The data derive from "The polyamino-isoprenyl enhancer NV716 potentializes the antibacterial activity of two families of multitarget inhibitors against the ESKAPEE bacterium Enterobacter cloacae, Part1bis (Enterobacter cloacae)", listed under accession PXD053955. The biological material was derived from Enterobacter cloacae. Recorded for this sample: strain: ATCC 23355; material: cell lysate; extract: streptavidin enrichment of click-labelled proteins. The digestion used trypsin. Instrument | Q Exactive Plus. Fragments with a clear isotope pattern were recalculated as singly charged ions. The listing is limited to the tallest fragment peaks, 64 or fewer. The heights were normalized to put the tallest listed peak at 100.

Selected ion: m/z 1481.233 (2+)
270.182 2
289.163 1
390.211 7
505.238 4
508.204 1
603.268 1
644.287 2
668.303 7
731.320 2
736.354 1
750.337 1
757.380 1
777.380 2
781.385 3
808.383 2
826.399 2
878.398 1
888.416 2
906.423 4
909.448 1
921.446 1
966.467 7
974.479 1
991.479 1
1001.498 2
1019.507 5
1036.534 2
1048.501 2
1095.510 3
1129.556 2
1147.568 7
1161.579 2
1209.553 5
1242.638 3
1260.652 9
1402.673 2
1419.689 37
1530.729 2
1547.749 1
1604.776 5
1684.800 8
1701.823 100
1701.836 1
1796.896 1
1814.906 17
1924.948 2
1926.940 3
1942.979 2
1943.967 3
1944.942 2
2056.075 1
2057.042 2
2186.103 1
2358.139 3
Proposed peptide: VAVFSTGDELQLPGQPLNEGQIYDTNR 95%
Modified residues: none
Elemental formula: C129H201N35O45
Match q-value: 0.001
Precursor neutral mass: 2960.451 Da
Fragment assignments:
270.182 2 b3
289.163 1 y2
390.211 7 y3
505.238 4 y4
508.204 1 unknown
603.268 1 unknown
644.287 2 unknown
668.303 7 y5
731.320 2 unknown
736.354 1 unknown
750.337 1 unknown
757.380 1 unknown
777.380 2 b8
781.385 3 y6
808.383 2 unknown
826.399 2 unknown
878.398 1 unknown
888.416 2 b9-H2O
906.423 4 b9
909.448 1 y7
921.446 1 unknown
966.467 7 y8
974.479 1 unknown
991.479 1 unknown
1001.498 2 b10-H2O
1019.507 5 b10
1036.534 2 unknown
1048.501 2 unknown
1095.510 3 y9
1129.556 2 b11-H2O
1147.568 7 b11
1161.579 2 unknown
1209.553 5 y10
1242.638 3 b12-H2O
1260.652 9 b12
1402.673 2 y12-NH3
1419.689 37 y12
1530.729 2 y13-NH3
1547.749 1 y13
1604.776 5 y14
1684.800 8 y15-NH3
1701.823 100 y15
1701.836 1 unknown
1796.896 1 y16-H2O
1814.906 17 y16
1924.948 2 y17-H2O
1926.940 3 unknown
1942.979 2 y17
1943.967 3 y17 13C
1944.942 2 unknown
2056.075 1 unknown
2057.042 2 unknown
2186.103 1 unknown
2358.139 3 unknown